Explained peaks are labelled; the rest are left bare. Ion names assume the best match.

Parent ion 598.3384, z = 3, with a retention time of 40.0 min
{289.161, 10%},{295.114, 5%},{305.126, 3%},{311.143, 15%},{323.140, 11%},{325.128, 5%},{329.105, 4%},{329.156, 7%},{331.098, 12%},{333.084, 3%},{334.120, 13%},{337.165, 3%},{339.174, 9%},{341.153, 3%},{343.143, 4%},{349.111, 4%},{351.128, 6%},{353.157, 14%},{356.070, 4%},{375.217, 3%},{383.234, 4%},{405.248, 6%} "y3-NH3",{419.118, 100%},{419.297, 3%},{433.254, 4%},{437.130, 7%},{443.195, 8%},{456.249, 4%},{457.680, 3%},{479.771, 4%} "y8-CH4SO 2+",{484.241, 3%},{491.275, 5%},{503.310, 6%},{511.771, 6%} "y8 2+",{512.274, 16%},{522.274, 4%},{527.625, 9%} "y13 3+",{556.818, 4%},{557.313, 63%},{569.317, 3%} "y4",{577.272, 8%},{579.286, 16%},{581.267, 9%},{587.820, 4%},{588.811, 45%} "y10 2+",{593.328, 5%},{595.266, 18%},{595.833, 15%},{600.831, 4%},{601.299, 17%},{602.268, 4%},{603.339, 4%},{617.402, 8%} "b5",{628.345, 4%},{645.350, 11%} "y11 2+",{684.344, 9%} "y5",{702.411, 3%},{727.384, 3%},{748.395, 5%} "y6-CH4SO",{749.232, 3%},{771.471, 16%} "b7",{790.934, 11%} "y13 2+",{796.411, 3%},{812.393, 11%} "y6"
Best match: VIKYLPGPLQDM[Oxidation]FKK (50%); VLKYLPGPLQDM[Oxidation]FKK (50%)
The sequence fits with Ile and with Leu.
Measured neutral mass: 1791.993 Da

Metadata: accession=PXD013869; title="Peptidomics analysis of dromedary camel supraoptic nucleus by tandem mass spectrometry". Sample source (organism): Camelus dromedarius. Experimental condition: run type: fraction series; material: supraoptic nucleus; setting: summer; extract: aqueous 2,5-dihydroxybenzoic acid extract, C18 HPLC fraction. Which protease was used? None; the peptides were measured undigested. Measured on impact HD.